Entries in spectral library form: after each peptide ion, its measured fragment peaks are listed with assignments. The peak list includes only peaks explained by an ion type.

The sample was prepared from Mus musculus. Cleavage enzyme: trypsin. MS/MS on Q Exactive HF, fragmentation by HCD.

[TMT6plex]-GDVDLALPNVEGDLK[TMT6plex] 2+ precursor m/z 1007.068
1. 102.055/0.02 <E immonium>
2. 212.103/0.09 <int PN>
3. 230.170/0.65 <whole tag>
4. 287.191/0.04 <b1+>
5. 300.155/0.03 <int DLA>
6. 311.171/0.05 <int PNV>
7. 376.276/0.41 <y1+>
8. 402.219/0.40 <b2+>
9. 440.214/0.03 <int PNVE>
10. 473.292/0.05 <a3+>
11. 489.360/0.57 <y2+>
12. 501.287/0.11 <b3+>
13. 604.387/0.06 <y3+>
14. 612.262/0.07 <int PNVEGD>
15. 616.314/1.00 <b4+>
16. 661.408/0.21 <y4+>
17. 701.403/0.07 <a5+>
18. 729.398/0.47 <b5+>
19. 772.440/0.17 <y5-H2O+>
20. 782.423/0.02 <b6-H2O+>
21. 790.451/0.13 <y5+>
22. 800.435/0.91 <b6+>
23. 885.524/0.10 <a7+>
24. 889.520/0.06 <y6+>
25. 913.519/0.38 <b7+>
26. 1003.562/0.05 <y7+>
27. 1082.605/0.03 <y8-H2O+>
28. 1100.615/0.48 <y8+>
29. 1124.616/0.04 <b9+>
30. 1213.699/0.08 <y9+>
31. 1284.737/0.05 <y10+>
32. 1397.821/0.05 <y11+>
Confidence: very strong

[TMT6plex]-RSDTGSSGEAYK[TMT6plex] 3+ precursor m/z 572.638
1. 102.055/0.21 <E immonium>
2. 136.076/0.44 <Y immonium>
3. 145.061/0.08 <int GS>
4. 159.077/0.06 <int TG>
5. 187.071/0.12 <int GE>
6. 193.639/0.08 <b1++>
7. 230.170/1.00 <whole tag>
8. 274.103/0.09 <int DTG>
9. 294.669/0.63 <b3++>
10. 376.275/0.95 <y1+>
11. 408.213/0.06 <b6-H2O++>
12. 417.219/0.15 <b6++>
13. 460.735/0.12 <b7++>
14. 480.242/0.07 <b8-H2O++>
15. 489.246/0.22 <b8++>
16. 539.339/0.95 <y2+>
17. 553.767/0.29 <b9++>
18. 588.330/0.16 <b3+>
19. 589.286/0.11 <b10++>
20. 610.376/0.72 <y3+>
21. 729.374/0.13 <b5-NH3+>
22. 739.416/0.11 <y4+>
23. 796.440/0.13 <y5+>
24. 815.420/0.09 <b6-H2O+>
25. 816.404/0.12 <b6-NH3+>
26. 977.484/0.11 <b8+>
27. 1078.528/0.14 <a9+>
28. 1089.501/0.06 <b9-NH3+>
29. 1106.526/0.22 <b9+>
Confidence: very strong

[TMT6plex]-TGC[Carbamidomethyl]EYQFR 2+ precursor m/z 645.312
1. 101.071/0.05 <Q immonium>
2. 102.055/0.04 <E immonium>
3. 112.087/0.08 <R-NH3 immonium>
4. 120.081/0.12 <F immonium>
5. 136.076/0.25 <Y immonium>
6. 158.092/0.20 <y1-NH3+>
7. 175.119/0.56 <y1+>
8. 230.170/1.00 <whole tag>
9. 303.223/0.04 <a1+>
10. 305.161/0.06 <y2-NH3+>
11. 322.187/0.04 <y2+>
12. 331.218/0.04 <b1+>
13. 347.102/0.04 <int GC[Carbamidomethyl]E>
14. 520.276/0.05 <a3+>
15. 548.270/0.10 <b3+>
16. 613.309/0.11 <y4+>
17. 649.318/0.12 <a4+>
18. 677.313/0.31 <b4+>
19. 812.381/0.09 <a5+>
20. 840.376/0.12 <b5+>
21. 940.438/0.04 <a6+>
22. 959.404/0.08 <y7+>
23. 968.435/0.08 <b6+>
Confidence: very strong

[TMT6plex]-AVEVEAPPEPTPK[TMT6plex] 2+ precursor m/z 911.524
1. 102.055/0.04 <E immonium>
2. 141.102/0.02 <int AP-CO>
3. 169.097/0.03 <int AP>
4. 171.113/0.03 <int PT-CO>
5. 195.113/0.04 <int PP>
6. 199.108/0.03 <int PT>
7. 201.087/0.02 <int EA>
8. 227.103/0.07 <int PE>
9. 229.118/0.03 <int VE>
10. 230.170/0.54 <whole tag>
11. 273.212/0.16 <a1+>
12. 296.160/0.04 <int PTP>
13. 300.155/0.02 <int VEA>
14. 301.207/0.39 <b1+>
15. 324.155/0.12 <int PPE>
16. 372.281/0.10 <a2+>
17. 376.276/0.13 <y1+>
18. 400.276/0.26 <b2+>
19. 473.328/1.00 <y2+>
20. 497.792/0.04 <y7++>
21. 501.323/0.11 <a3+>
22. 522.256/0.08 <int PPEPT>
23. 529.318/0.67 <b3+>
24. 574.377/0.05 <y3+>
25. 600.391/0.08 <a4+>
26. 628.386/0.30 <b4+>
27. 653.418/0.04 <y4-H2O+>
28. 671.429/0.46 <y4+>
29. 729.435/0.10 <a5+>
30. 757.429/0.69 <b5+>
31. 782.462/0.05 <y5-H2O+>
32. 800.471/0.12 <y5+>
33. 810.454/0.02 <b6-H2O+>
34. 828.466/0.39 <b6+>
35. 897.524/0.12 <y6+>
36. 925.516/0.02 <b7+>
37. 976.568/0.02 <y7-H2O+>
38. 994.577/0.37 <y7+>
39. 1065.614/0.04 <y8+>
40. 1151.612/0.02 <b9+>
41. 1152.615/0.02 <b9+ 13C>
Confidence: very strong

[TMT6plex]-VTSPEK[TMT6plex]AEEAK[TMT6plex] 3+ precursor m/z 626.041
1. 102.055/0.04 <E immonium>
2. 230.170/1.00 <whole tag>
3. 301.243/0.16 <a1+>
4. 329.238/0.16 <b1+>
5. 376.275/0.41 <y1+>
6. 430.286/0.10 <b2+>
7. 447.313/0.11 <y2+>
8. 489.324/0.04 <a3+>
9. 517.318/0.09 <b3+>
10. 567.351/0.05 <y6++>
11. 576.356/0.05 <y3+>
12. 650.879/0.05 <b8++>
13. 680.397/0.11 <y8++>
14. 705.398/0.05 <y4+>
15. 715.399/0.06 <b9++>
16. 723.916/0.04 <y9++>
17. 724.416/0.05 <y9++ 13C>
18. 743.415/0.05 <b5+>
19. 774.438/0.09 <y10++>
20. 776.434/0.10 <y5+>
Confidence: very strong